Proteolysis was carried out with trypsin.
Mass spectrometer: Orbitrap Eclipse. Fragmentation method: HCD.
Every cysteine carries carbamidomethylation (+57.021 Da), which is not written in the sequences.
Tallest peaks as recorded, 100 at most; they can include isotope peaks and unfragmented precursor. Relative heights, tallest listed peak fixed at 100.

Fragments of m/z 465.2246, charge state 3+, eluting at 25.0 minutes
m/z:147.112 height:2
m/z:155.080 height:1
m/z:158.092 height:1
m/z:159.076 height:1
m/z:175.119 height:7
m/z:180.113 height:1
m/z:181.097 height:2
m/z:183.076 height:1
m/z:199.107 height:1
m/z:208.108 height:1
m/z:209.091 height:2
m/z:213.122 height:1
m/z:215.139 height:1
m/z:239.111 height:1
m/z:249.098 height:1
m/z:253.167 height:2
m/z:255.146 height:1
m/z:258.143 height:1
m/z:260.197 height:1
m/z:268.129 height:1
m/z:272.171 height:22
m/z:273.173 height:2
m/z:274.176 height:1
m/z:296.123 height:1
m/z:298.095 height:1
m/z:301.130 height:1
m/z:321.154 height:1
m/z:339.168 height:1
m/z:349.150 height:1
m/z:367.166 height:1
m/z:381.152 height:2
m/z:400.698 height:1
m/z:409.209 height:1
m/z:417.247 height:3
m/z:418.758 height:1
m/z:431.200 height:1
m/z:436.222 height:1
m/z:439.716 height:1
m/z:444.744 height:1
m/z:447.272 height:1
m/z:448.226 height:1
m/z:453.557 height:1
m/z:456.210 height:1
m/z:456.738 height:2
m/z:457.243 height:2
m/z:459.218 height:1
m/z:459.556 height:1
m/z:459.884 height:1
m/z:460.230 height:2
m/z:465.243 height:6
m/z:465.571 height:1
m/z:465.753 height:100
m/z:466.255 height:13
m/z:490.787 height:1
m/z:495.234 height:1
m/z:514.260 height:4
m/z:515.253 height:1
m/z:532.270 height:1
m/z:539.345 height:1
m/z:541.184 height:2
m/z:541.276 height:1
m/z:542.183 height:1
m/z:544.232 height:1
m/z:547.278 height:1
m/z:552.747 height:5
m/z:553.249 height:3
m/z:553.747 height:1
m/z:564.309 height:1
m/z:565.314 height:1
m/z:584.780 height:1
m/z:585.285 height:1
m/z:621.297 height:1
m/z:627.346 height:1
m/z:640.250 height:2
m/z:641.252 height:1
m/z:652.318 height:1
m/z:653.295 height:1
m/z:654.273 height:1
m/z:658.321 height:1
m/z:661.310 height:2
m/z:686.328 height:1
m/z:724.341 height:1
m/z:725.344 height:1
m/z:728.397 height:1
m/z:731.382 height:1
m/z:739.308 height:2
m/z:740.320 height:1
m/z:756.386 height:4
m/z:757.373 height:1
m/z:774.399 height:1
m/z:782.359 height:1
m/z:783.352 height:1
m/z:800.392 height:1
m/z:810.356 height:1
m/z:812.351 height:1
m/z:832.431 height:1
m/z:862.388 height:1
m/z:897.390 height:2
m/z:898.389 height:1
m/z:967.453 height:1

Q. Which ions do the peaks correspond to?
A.
175.12 → y1 +R
272.17 → y2 +P
515.25 → y4 +QD
652.32 → y5 +H
812.35 → y6 +C
456.21 → y7++ +V
584.78 → y10++ +SAV
158.09 → y1-NH3
255.15 → y2-NH3
208.11 → b2-H2O
209.09 → b2-NH3
296.12 → b3-NH3
367.17 → b4-NH3
564.31 → b6-H2O
724.34 → b7-H2O
862.39 → b8-NH3
431.20 → b8-H2O++
495.23 → b9-H2O++
552.75 → b10-H2O++
459.22 → parent-H2O+++
459.56 → parent-NH3+++
159.08 → int(SA)
258.14 → int(SAV)
298.10 → int(CH)
381.15 → int(HQD)
541.18 → int(CHQD)
273.17 → y2 13C
274.18 → y2 13C2
542.18 → int(CHQD) 13C
553.25 → b10-H2O++ 13C
553.75 → b10-H2O++ 13C2
565.31 → b6-H2O 13C
585.29 → y10++ 13C
725.34 → b7-H2O 13C

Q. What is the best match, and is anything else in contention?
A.
* QPSAVVCHQDPR, almost certain